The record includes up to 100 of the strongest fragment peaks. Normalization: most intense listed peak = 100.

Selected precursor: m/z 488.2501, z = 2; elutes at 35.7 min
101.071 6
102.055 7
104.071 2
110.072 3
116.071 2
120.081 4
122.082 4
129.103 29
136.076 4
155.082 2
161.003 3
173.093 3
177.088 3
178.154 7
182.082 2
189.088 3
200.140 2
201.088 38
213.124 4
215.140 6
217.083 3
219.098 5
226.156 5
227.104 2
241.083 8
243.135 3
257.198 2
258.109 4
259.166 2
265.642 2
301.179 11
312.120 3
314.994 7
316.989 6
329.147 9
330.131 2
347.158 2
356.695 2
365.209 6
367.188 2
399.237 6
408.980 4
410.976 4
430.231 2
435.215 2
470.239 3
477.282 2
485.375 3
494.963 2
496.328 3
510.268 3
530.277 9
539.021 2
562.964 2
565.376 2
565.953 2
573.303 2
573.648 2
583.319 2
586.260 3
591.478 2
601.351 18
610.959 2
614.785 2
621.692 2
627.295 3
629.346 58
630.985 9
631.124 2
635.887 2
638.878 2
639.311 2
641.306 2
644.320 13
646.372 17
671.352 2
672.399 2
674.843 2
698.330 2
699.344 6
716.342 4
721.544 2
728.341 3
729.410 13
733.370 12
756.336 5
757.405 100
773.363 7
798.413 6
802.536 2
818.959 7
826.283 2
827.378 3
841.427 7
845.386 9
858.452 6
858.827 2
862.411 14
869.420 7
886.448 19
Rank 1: IERMVQEA, 0.99
Modified residues: none
Intensity explained: 55%
Backbone bonds with an ion: 7 of 7
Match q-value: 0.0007
Neutral mass: 974.486 Da
Order taken from the database: none
Peaks accounted for:
* 757.41 = b6
* 629.35 = b5
* 201.09 = y2-H2O
* 886.45 = b7
* 601.35 = a5
* 862.41 = y7
* 729.41 = a6
* 733.37 = y6
* 530.28 = b4
* 329.15 = y3-H2O
* 845.39 = y7-NH3
* 869.42 = b7-NH3
* 102.06 = immonium E
* 215.14 = a2
* 858.45 = a7
* 101.07 = immonium Q
* 399.24 = b3
* 219.10 = y2
* 716.34 = y6-NH3
* 258.11 = QE internal
* 243.14 = b2
* 265.64 = b4 2+
* 330.13 = y3-NH3
* 435.22 = b7-NH3 2+
* 367.19 = y6 2+
* 347.16 = y3

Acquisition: Species of origin: Homo sapiens. Recorded for this sample: strain: HCT116; material: colon cancer cells. Protease digestion: not performed. Acquired on Orbitrap Fusion Lumos.